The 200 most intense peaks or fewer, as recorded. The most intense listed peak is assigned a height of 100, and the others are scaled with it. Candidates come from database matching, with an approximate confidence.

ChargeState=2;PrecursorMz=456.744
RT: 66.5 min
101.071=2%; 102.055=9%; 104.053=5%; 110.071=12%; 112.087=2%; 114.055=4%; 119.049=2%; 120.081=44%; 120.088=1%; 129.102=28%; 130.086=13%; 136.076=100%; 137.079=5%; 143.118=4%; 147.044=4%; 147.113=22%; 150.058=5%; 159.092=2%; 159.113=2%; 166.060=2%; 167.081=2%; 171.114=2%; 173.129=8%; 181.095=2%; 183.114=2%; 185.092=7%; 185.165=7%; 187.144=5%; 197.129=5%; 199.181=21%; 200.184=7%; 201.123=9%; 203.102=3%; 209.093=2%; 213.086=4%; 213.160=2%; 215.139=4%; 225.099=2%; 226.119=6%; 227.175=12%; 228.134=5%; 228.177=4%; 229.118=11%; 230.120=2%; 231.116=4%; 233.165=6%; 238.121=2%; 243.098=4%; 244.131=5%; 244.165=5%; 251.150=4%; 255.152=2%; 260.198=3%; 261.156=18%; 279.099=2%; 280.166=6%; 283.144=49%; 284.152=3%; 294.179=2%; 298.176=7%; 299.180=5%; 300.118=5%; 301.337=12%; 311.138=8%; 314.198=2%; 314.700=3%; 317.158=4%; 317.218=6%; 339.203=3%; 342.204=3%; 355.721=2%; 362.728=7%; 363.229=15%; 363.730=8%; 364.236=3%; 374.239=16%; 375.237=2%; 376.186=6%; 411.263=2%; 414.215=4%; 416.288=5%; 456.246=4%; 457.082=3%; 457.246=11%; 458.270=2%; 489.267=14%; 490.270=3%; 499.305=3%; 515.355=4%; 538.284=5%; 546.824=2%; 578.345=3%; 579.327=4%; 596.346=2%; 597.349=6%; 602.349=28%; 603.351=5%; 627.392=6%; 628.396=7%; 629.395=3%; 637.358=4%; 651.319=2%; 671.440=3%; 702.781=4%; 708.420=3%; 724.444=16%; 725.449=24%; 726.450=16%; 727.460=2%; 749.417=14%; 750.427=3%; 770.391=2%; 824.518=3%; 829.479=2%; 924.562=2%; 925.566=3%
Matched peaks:
- F immonium, 120.081
- y1-H2O, 129.102
- y1-NH3, 130.086
- Y immonium, 136.076
- Y immonium iso1, 137.079
- y1, 147.113
- internal ID-CO, 201.123
- internal LN, 228.134
- internal ID, 229.118
- internal ID iso1, 230.120
- y2-NH3, 244.131
- y2, 261.156
- a2, 283.144
- b2, 311.138
- internal IDL, 342.204
- y3, 374.239
- internal FID, 376.186
- internal IDLN, 456.246
- y4, 489.267
- y4 iso1, 490.270
- y5, 602.349
- y5 iso1, 603.351
- y6, 749.417
- y6 iso1, 750.427
Plausible peptides:
* YFIDLNK - high
Calculated mass: 911.4753 Da; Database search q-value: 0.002; Measured neutral mass: 911.473 Da

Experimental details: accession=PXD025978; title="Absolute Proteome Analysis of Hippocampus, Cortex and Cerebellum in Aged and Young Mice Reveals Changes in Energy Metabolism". This one is from Mus musculus. The sample: strain: C57BL/10J; extract: SDS lysate, MED FASP LysC and trypsin digest. The digest was prepared with trypsin. Mass spectrometer Q Exactive HF, fragmentation HCD.